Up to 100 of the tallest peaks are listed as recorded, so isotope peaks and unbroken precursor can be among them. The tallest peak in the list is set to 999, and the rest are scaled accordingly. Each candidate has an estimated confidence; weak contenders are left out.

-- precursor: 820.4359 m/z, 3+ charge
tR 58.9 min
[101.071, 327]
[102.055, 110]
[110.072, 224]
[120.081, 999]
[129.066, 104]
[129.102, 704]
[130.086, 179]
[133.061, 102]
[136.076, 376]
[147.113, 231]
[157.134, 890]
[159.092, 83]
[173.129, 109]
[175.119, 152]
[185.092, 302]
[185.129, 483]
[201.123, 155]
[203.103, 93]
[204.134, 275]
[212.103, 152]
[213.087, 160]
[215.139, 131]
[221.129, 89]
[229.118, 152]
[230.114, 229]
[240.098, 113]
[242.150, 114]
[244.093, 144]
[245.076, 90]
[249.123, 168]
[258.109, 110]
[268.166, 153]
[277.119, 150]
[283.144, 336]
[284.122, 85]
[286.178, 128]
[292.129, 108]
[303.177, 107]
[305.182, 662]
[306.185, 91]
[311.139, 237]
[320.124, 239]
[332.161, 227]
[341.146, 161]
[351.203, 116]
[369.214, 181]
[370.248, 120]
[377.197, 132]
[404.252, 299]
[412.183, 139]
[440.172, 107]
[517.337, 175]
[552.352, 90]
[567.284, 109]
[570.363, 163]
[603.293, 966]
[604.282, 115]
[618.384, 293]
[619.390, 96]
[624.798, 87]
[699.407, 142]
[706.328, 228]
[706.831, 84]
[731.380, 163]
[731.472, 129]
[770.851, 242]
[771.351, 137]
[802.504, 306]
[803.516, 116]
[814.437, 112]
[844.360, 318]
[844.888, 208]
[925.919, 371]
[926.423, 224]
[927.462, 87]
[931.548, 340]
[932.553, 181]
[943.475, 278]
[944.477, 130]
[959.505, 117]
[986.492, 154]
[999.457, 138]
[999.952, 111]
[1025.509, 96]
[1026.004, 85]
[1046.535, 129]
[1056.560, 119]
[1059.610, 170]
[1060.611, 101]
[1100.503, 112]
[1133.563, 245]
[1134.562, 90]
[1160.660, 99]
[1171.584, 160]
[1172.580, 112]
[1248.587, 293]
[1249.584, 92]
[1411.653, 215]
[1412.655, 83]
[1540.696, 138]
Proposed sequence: KIQTVEN(deam)ELDQTQEALTLVTGK
Estimated confidence: almost certain
Modified residues: deamidation on N7; Elemental formula: C105H179N27O40; Monoisotopic mass: 2458.2803 Da; Precursor mass error: +2.3 ppm; Share of listed intensity explained: 33%; Bond coverage: 18 of 21; Order taken from the database: K1-Q3, T4-V5
Peak assignments: y1 147.113 | y2 204.134 | y3 305.182 | y4 404.252 | y5 517.337 | y6 618.384 | y7 731.472 | y8 802.504 | y9 931.548 | y10 1059.610 | y11 1160.660 | b3 370.248 | b5 570.363 | b6 699.407 | b7 814.437 | b8 943.475 | b9 1056.560 | b10 1171.584 | y1-H2O 129.102 | y1-NH3 130.086 | y18-NH3^2+ 986.492 | b5-H2O 552.352 | internal ALT-H2O 268.166 | internal ALT 286.178 | imm(Q) 101.071 | imm(E) 102.055 | y3 isotope 306.185 | y6 isotope 619.390 | y9 isotope 932.553 | b8 isotope 944.477 | y10 isotope 1060.611 | b10 isotope 1172.580

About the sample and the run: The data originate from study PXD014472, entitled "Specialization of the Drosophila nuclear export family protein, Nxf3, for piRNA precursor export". The analysed material came from Drosophila melanogaster. Recorded for this sample: strain: w1118; material: ovary; genotype: wild type (control); time: 3-5 days old; treatment: Nxf3 immunoprecipitation; extract: anti-Nxf3 immunoprecipitate, on-bead trypsin digest. Proteolysis: trypsin. Precursors were fragmented using HCD; instrument: Q Exactive HF.